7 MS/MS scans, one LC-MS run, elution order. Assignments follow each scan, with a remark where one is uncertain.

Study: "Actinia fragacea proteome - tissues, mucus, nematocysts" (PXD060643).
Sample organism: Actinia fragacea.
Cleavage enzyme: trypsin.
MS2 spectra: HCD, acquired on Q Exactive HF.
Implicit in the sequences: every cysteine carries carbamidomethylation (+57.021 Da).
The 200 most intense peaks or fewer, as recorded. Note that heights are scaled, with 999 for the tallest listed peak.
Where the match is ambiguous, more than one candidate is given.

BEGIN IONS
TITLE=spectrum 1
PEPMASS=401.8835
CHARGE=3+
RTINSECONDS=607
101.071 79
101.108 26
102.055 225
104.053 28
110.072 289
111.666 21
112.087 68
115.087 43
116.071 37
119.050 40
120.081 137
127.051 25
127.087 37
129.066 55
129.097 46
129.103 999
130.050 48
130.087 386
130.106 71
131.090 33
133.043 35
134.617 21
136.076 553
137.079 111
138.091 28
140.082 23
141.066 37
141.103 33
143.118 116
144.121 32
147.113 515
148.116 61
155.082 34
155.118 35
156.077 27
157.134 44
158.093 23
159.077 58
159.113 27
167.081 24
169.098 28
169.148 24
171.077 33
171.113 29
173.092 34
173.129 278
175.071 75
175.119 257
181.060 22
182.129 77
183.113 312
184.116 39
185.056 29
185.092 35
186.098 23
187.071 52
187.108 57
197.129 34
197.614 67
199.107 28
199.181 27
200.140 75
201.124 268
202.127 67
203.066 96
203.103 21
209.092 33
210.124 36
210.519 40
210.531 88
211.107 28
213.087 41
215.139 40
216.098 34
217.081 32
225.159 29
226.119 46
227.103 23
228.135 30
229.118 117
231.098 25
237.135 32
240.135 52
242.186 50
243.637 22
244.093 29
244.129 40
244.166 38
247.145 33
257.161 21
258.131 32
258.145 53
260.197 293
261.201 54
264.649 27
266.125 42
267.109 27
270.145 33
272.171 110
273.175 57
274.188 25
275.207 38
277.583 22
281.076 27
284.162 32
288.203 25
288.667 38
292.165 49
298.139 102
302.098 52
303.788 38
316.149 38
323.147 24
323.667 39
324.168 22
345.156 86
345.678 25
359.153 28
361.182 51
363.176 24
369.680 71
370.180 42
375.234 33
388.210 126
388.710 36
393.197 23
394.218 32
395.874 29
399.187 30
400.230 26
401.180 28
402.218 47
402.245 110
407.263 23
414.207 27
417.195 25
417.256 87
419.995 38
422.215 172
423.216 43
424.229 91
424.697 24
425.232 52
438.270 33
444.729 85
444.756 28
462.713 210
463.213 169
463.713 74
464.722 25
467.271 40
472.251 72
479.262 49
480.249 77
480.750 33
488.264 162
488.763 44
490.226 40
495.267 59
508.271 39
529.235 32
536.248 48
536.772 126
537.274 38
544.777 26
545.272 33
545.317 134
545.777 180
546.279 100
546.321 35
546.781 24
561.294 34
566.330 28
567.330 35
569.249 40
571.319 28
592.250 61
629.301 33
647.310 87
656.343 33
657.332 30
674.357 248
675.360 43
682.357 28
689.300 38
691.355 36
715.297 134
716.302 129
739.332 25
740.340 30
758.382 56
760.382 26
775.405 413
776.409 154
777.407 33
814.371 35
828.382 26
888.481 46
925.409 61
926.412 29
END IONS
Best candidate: IDSLTEQNRK (99%)
Mods: none; Formula: C49H86N16O19; Matched intensity: 38%; Neutral mass: 1202.629 Da
Marked peaks:
m/z 147.113: y1+
m/z 417.256: y3+
m/z 545.317: y4+
m/z 674.357: y5+
m/z 775.405: y6+
m/z 388.210: y6++
m/z 888.481: y7+
m/z 488.264: y8++
m/z 545.777: y9++
m/z 229.118: b2+
m/z 316.149: b3+
m/z 129.103: y1-H2O+
m/z 130.087: y1-NH3+
m/z 400.230: y3-NH3+
m/z 264.649: y4-NH3++
m/z 656.343: y5-H2O+
m/z 657.332: y5-NH3+
m/z 758.382: y6-NH3+
m/z 479.262: y8-H2O++
m/z 536.772: y9-H2O++
m/z 211.107: b2-H2O+
m/z 298.139: b3-H2O+
m/z 201.124: a2+
m/z 395.874: parent-H2O+++
m/z 359.153: internal TEQ
m/z 417.195: internal DSLT
m/z 101.071: imm Q
m/z 101.108: imm K
m/z 102.055: imm E
m/z 112.087: imm R-NH3
m/z 130.106: y1-H2O+ isotope
m/z 131.090: y1-NH3+ isotope
m/z 148.116: y1+ isotope
m/z 202.127: a2+ isotope
m/z 388.710: y6++ isotope
m/z 488.763: y8++ isotope
m/z 537.274: y9-H2O++ isotope
m/z 546.279: y9++ isotope
m/z 546.321: y4+ isotope
m/z 546.781: y9++ 2nd isotope
m/z 675.360: y5+ isotope
m/z 776.409: y6+ isotope
m/z 777.407: y6+ 2nd isotope

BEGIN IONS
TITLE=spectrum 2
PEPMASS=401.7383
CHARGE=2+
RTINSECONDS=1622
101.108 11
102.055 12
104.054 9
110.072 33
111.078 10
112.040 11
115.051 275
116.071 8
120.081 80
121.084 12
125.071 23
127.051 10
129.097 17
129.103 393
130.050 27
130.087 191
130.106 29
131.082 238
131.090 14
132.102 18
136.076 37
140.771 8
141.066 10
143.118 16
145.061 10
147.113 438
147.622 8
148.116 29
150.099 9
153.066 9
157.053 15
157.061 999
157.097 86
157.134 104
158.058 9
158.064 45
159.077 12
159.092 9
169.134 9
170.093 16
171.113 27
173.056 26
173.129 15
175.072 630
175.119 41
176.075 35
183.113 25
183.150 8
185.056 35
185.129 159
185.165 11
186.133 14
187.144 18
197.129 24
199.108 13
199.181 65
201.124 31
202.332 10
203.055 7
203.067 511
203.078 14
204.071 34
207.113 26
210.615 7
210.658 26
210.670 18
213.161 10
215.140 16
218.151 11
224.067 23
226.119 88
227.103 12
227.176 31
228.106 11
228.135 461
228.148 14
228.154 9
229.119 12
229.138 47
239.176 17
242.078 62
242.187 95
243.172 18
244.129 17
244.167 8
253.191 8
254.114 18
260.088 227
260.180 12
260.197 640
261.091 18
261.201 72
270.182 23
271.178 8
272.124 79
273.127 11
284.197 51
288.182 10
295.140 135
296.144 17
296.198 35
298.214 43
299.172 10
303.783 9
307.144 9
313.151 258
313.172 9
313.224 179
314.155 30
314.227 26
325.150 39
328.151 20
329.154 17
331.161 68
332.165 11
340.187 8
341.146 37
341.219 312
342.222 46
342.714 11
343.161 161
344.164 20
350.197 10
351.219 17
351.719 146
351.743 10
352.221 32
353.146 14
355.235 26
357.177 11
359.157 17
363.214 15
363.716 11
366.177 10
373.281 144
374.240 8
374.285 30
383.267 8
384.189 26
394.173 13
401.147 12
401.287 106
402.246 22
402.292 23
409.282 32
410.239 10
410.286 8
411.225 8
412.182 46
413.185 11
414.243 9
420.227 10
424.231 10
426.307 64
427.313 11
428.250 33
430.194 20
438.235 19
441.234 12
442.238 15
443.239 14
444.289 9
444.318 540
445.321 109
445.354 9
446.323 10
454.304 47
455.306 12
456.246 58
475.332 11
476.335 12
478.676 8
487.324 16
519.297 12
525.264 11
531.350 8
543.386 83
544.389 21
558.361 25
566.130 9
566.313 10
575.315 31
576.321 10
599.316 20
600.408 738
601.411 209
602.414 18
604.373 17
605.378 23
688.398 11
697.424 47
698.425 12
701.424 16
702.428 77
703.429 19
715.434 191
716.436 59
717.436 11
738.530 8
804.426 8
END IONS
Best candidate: KDDALLK (50%) or anything else (50%)
Neutral mass: 801.462 Da
Marked peaks:
m/z 147.113: y1+
m/z 260.197: y2+
m/z 373.281: y3+
m/z 444.318: y4+
m/z 244.129: b2+
m/z 359.157: b3+
m/z 430.194: b4+
m/z 129.103: y1-H2O+
m/z 130.087: y1-NH3+
m/z 242.187: y2-H2O+
m/z 243.172: y2-NH3+
m/z 426.307: y4-H2O+
m/z 226.119: b2-H2O+
m/z 227.103: b2-NH3+
m/z 341.146: b3-H2O+
m/z 412.182: b4-H2O+
m/z 525.264: b5-H2O+
m/z 101.108: a1+
m/z 331.161: a3+
m/z 298.214: internal ALL
m/z 130.106: y1-H2O+ isotope
m/z 131.090: y1-NH3+ isotope
m/z 148.116: y1+ isotope
m/z 261.201: y2+ isotope
m/z 332.165: a3+ isotope
m/z 374.285: y3+ isotope
m/z 413.185: b4-H2O+ isotope
m/z 427.313: y4-H2O+ isotope
m/z 445.321: y4+ isotope
m/z 446.323: y4+ 2nd isotope

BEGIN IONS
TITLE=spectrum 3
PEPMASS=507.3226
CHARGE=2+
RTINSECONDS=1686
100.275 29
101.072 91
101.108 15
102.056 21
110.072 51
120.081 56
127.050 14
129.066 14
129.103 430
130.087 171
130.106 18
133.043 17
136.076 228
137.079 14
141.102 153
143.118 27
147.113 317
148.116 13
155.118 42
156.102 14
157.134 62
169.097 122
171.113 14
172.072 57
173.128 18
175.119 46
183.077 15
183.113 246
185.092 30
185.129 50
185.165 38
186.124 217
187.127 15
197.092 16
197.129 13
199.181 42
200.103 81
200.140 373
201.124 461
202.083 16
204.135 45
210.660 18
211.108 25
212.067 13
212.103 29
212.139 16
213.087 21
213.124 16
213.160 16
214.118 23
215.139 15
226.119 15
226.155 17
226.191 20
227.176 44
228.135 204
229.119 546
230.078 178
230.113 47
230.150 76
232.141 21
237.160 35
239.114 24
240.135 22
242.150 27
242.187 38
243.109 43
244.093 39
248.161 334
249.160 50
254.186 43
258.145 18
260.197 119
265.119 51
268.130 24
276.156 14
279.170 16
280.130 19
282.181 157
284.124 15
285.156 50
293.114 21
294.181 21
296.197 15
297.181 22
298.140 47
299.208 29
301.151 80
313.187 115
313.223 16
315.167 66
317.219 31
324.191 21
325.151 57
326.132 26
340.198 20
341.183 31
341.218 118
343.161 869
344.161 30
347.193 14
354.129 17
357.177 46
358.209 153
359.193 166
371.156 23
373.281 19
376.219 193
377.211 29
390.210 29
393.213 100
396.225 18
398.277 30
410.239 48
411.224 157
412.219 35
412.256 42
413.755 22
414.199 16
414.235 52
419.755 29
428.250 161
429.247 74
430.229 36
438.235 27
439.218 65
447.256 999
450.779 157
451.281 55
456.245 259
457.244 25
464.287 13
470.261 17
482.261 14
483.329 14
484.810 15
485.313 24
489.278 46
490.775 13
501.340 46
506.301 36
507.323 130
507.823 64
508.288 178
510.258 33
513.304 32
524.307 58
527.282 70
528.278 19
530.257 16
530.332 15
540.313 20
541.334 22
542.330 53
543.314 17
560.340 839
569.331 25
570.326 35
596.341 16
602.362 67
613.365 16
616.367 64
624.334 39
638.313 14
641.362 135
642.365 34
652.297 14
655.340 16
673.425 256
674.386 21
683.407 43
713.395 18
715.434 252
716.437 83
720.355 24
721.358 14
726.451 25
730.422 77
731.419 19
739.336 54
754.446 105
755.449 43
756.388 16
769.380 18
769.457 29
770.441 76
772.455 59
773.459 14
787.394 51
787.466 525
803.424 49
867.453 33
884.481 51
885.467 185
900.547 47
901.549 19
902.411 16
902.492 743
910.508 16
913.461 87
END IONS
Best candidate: LKVGDQLLK (75%) or anything else (25%)
Neutral mass: 1012.631 Da
Marked peaks:
m/z 147.113: y1+
m/z 260.197: y2+
m/z 373.281: y3+
m/z 501.340: y4+
m/z 616.367: y5+
m/z 772.455: y7+
m/z 900.547: y8+
m/z 450.779: y8++
m/z 242.187: b2+
m/z 398.277: b4+
m/z 513.304: b5+
m/z 641.362: b6+
m/z 754.446: b7+
m/z 129.103: y1-H2O+
m/z 130.087: y1-NH3+
m/z 483.329: y4-H2O+
m/z 624.334: b6-NH3+
m/z 613.365: a6+
m/z 726.451: a7+
m/z 507.323: parent++
m/z 101.072: imm Q
m/z 101.108: imm K
m/z 130.106: y1-H2O+ isotope
m/z 148.116: y1+ isotope
m/z 451.281: y8++ isotope
m/z 507.823: parent++ isotope
m/z 642.365: b6+ isotope
m/z 755.449: b7+ isotope
m/z 773.459: y7+ isotope
m/z 901.549: y8+ isotope

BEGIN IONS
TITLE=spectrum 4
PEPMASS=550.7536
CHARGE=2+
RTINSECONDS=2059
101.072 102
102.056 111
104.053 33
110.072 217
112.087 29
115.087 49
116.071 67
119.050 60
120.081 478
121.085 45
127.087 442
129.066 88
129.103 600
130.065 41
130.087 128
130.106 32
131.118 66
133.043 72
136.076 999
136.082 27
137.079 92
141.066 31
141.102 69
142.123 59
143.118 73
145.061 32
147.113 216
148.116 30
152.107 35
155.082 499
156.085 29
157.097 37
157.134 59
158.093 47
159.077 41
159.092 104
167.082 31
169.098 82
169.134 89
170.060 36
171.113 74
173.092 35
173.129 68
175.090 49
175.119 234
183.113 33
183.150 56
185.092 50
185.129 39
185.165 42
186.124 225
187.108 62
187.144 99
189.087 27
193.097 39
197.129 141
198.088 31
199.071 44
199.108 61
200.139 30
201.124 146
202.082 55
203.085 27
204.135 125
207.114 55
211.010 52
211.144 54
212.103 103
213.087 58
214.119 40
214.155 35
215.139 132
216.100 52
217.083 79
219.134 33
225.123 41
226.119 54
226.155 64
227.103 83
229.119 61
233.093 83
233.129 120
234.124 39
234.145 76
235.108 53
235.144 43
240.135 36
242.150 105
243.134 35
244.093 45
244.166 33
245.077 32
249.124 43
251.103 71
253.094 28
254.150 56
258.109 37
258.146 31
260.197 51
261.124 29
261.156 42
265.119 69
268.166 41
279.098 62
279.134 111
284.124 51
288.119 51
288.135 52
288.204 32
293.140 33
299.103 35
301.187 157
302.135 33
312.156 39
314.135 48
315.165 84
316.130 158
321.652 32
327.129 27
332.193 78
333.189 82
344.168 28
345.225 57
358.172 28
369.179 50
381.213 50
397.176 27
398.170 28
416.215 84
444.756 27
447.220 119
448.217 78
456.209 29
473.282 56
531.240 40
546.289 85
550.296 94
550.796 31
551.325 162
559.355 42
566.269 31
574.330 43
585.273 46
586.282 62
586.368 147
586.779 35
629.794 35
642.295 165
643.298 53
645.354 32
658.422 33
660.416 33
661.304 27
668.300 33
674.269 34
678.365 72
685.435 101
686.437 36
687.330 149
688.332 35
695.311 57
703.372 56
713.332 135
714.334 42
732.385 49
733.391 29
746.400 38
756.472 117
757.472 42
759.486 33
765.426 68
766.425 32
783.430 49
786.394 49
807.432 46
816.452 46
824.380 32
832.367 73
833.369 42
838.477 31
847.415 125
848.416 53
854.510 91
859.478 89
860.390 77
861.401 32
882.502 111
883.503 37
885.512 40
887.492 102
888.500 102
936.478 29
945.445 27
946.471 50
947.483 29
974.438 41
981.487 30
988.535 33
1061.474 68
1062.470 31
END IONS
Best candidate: no peptide assigned
Neutral mass: 1099.493 Da

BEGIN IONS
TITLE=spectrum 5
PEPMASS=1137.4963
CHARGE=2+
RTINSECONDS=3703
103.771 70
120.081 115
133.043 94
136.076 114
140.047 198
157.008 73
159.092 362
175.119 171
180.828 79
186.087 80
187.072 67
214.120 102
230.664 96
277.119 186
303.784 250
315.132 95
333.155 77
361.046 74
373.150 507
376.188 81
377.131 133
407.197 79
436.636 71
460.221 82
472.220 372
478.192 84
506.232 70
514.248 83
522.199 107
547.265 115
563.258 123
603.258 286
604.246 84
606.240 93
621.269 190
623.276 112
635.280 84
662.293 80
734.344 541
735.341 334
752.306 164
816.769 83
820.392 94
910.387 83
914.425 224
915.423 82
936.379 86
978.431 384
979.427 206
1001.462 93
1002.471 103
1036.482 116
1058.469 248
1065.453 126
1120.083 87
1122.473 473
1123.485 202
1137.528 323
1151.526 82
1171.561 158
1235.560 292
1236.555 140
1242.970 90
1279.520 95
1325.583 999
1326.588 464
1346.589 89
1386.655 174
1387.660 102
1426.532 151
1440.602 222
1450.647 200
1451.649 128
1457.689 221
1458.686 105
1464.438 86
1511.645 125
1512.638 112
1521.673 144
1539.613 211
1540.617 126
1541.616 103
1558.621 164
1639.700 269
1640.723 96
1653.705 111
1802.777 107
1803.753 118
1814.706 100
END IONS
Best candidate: DAWVYGAADPSSGTAAMMETSR (90%)
Mods: none; Formula: C95H144N26O35S2; Matched intensity: 28%; Neutral mass: 2272.978 Da
Marked peaks:
m/z 175.119: y1+
m/z 623.276: y5+
m/z 1325.583: y13+
m/z 1440.602: y14+
m/z 1511.645: y15+
m/z 1639.700: y17+
m/z 1802.777: y18+
m/z 187.072: b2+
m/z 373.150: b3+
m/z 472.220: b4+
m/z 635.280: b5+
m/z 315.132: internal GAAD
m/z 136.076: imm Y
m/z 159.092: imm W
m/z 1326.588: y13+ isotope
m/z 1512.638: y15+ isotope

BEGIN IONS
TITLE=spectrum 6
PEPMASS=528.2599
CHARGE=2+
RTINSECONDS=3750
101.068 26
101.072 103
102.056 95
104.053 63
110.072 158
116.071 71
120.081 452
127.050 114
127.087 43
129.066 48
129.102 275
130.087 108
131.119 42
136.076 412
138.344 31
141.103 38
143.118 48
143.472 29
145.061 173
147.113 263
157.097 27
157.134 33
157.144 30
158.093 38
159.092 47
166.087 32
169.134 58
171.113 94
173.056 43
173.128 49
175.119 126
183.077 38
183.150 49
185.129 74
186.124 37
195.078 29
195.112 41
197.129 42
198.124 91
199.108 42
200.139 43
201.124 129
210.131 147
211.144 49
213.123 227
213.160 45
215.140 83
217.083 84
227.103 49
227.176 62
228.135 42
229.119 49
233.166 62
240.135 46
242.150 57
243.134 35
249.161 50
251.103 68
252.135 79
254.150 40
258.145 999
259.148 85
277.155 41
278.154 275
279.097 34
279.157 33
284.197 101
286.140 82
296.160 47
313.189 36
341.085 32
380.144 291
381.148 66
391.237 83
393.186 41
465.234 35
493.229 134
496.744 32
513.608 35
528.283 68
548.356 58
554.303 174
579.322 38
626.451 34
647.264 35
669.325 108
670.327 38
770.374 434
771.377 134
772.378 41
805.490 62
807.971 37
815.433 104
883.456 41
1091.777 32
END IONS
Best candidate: unknown
Neutral mass: 1054.505 Da

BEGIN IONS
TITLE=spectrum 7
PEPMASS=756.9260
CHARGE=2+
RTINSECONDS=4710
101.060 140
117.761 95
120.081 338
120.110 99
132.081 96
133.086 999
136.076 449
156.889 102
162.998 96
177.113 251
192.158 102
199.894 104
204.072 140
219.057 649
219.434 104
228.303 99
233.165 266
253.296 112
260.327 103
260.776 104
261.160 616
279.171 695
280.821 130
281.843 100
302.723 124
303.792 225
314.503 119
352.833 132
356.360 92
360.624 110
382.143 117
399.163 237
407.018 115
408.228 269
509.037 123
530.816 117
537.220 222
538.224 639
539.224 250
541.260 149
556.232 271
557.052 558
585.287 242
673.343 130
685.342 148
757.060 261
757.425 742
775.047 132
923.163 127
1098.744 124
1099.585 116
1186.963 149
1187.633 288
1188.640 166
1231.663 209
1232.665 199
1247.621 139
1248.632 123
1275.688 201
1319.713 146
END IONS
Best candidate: no peptide assigned
Neutral mass: 1511.837 Da